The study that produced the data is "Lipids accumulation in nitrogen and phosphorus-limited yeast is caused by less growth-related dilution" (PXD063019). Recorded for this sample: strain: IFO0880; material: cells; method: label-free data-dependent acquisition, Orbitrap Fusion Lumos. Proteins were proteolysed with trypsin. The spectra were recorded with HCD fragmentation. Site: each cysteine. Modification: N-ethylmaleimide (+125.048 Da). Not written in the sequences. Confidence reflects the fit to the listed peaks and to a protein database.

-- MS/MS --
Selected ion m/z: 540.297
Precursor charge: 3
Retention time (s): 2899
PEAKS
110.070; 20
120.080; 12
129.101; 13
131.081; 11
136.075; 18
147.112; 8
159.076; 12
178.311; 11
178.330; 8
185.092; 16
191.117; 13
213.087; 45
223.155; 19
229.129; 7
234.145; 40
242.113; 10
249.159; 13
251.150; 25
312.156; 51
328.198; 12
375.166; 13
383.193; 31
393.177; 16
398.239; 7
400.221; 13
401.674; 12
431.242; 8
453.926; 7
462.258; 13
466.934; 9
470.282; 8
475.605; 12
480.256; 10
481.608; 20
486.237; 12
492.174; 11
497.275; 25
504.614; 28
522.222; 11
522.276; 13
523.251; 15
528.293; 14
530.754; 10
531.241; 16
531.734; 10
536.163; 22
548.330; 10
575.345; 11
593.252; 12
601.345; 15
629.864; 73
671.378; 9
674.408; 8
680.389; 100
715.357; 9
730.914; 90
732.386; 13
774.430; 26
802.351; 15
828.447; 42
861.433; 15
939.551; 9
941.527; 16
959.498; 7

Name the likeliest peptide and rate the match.
ASTTYRPPAVILDSK
Assignment confidence: confident

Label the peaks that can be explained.
y1-H2O: 129.101
a2: 131.081
imm. Y: 136.075
y1: 147.112
b2: 159.076
y2: 234.145
b3-H2O: 242.113
y12 3+: 453.926
y4: 462.258
y9 2+: 470.282
y10 2+: 548.330
y5: 575.345
y11 2+: 629.864
y12-H2O 2+: 671.378
y6: 674.408
y12 2+: 680.389
y13 2+: 730.914
y14 2+: 774.430
y9: 939.551